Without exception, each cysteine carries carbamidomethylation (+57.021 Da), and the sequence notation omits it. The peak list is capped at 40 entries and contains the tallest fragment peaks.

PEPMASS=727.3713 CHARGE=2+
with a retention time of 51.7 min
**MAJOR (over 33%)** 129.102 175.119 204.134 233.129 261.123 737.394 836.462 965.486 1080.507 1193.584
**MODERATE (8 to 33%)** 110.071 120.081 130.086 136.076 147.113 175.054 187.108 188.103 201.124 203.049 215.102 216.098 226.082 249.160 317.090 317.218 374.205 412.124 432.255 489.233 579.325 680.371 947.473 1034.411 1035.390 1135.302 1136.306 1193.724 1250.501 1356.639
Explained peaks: 175.119 y1; 432.255 y3; 579.325 y4; 680.371 y5; 737.394 y6; 836.462 y7; 261.123 b2; 374.205 b3; 489.233 b4; 233.129 a2; 120.081 Imm-F; 136.076 Imm-Y
Assignment: PYIDEVGTFKER
Confidence: 99%
PTMs: none
Error: +2.2 ppm
Share of listed intensity explained: 39%
Backbone bonds with an ion: 9 of 11
Protein match: Myelin protein P0 (MPZ, P25189)
Position in protein: 87-98
Taxon: Homo sapiens
Residues whose order the peaks leave open: P1-Y2, K10-E11

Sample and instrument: Species: Homo sapiens. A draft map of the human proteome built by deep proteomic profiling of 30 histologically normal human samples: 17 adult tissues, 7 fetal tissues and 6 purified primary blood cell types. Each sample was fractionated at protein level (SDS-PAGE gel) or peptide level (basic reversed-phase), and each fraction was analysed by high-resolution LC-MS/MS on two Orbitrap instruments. The experiment used HCD for fragmentation.